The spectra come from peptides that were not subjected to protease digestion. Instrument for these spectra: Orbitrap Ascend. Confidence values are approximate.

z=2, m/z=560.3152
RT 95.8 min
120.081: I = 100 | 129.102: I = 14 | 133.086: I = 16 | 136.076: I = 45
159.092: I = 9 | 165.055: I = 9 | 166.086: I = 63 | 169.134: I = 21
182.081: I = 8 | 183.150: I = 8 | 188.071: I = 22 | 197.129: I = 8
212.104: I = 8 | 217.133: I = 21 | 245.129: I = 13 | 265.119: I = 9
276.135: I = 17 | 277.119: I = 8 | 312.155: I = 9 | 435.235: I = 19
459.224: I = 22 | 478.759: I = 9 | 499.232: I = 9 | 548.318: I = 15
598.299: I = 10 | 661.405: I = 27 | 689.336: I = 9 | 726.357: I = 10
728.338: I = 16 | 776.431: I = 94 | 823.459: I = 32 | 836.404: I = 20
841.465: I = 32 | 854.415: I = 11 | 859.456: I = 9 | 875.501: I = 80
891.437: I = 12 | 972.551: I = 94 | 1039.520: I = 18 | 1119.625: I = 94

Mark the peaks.
120.081: F immonium, 136.076: Y immonium, 169.134: internal PV-CO, 197.129: internal PV, 217.133: a2, 245.129: b2, 312.155: internal PVD, 435.235: y3, 459.224: b4, 548.318: y4, 661.405: y5, 776.431: y6, 875.501: y7, 972.551: y8, 1119.625: parent

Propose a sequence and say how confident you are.
* FPVDLIYRP	0.99

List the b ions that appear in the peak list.
b2 and b4.

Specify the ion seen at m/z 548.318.
That peak, m/z 548.318, is y4: the last 4 residues (IYRP), charge 1+.